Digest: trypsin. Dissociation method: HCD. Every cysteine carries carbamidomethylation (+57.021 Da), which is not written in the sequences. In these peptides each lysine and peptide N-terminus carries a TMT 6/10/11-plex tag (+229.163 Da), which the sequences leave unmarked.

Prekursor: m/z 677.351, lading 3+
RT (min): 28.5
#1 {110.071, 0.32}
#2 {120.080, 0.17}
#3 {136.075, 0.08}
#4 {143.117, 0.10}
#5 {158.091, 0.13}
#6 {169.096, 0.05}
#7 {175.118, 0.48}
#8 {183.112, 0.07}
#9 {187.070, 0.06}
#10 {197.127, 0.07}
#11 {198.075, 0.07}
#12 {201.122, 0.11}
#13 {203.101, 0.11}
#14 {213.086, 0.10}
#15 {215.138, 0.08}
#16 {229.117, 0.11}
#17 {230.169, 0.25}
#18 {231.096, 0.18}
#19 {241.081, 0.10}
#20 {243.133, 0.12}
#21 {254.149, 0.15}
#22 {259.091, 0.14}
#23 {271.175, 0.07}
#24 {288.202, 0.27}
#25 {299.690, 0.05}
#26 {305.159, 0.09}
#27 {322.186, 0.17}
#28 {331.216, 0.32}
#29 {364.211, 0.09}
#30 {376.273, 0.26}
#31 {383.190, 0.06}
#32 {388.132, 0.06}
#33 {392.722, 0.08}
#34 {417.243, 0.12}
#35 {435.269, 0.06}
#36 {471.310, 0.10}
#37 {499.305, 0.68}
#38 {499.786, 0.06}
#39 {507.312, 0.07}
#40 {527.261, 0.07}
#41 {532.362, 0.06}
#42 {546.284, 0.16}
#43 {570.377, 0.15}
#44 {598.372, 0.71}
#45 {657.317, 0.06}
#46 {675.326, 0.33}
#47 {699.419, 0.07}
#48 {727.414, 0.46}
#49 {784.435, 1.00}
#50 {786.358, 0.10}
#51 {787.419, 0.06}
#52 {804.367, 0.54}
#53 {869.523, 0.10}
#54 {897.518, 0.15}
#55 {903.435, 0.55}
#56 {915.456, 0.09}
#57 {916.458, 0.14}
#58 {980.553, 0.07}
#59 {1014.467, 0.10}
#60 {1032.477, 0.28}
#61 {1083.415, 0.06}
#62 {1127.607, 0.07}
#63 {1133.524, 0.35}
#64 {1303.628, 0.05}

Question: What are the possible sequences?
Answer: TPAVEGLTEVEEEELR
Conf.: 99%
Other candidates: none in contention

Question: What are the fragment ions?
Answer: 175.118 (y1), 288.202 (y2), 417.243 (y3), 546.284 (y4), 675.326 (y5), 804.367 (y6), 903.435 (y7), 1032.477 (y8), 1133.524 (y9), 1303.628 (y11), 331.216 (b1), 499.305 (b3), 598.372 (b4), 727.414 (b5), 784.435 (b6), 897.518 (b7), 1127.607 (b9), 158.091 (y1-NH3), 271.175 (y2-NH3), 657.317 (y5-H2O), 786.358 (y6-H2O), 1014.467 (y8-H2O), 980.553 (b8-H2O), 471.310 (a3), 570.377 (a4), 699.419 (a5), 869.523 (a7), 169.096 (int. PA), 187.070 (int. EG), 197.127 (int. LT-H2O), 201.122 (int. VE-CO), 203.101 (int. TE-CO), 213.086 (int. TE-H2O), 215.138 (int. LT), 229.117 (int. VE), 231.096 (int. TE), 241.081 (int. EE-H2O), 243.133 (int. EL), 259.091 (int. EE), 388.132 (int. EEE), 230.169 (whole tag)